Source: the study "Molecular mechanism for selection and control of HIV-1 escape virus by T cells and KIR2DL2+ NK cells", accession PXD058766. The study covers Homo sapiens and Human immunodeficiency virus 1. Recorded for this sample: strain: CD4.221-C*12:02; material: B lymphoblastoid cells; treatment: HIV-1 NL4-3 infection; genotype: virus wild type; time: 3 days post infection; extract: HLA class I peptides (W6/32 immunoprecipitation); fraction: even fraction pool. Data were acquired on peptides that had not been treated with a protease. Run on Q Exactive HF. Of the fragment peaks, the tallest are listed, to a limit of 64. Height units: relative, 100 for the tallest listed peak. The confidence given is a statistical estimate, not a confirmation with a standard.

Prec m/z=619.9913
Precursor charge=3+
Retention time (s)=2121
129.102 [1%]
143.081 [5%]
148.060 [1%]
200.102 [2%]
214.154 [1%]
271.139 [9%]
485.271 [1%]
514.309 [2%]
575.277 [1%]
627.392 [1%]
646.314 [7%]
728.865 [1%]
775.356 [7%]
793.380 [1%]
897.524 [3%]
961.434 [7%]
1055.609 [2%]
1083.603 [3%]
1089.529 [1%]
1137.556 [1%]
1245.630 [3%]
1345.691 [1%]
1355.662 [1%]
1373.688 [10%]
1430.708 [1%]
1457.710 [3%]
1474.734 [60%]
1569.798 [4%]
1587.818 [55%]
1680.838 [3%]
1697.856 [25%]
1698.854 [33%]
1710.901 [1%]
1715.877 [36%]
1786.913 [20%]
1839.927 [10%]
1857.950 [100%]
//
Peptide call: AAQITQRKWEAAREAE, confident
Modifications: none
Elemental formula: C79H128N26O26
Theoretical neutral mass: 1856.9493 Da
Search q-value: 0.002
Organism: Homo sapiens
Measured neutral mass: 1856.952 Da
Peak assignments: 143.08 (b2+), 148.06 (y1+), 200.10 (int AQ), 271.14 (b3+), 485.27 (b5+), 514.31 (int TQRK), 575.28 (y5+), 646.31 (y6+), 728.87 (y12-H2O++), 775.36 (y7+), 897.52 (b8+), 961.43 (y8+), 1055.61 (a9+), 1083.60 (b9+), 1089.53 (y9+), 1245.63 (y10+), 1373.69 (y11+), 1457.71 (y12-NH3+), 1474.73 (y12+), 1569.80 (y13-H2O+), 1587.82 (y13+), 1697.86 (y14-H2O+), 1698.85 (y14-NH3+), 1710.90 (b15+), 1715.88 (y14+), 1786.91 (y15+), 1857.95 (p+)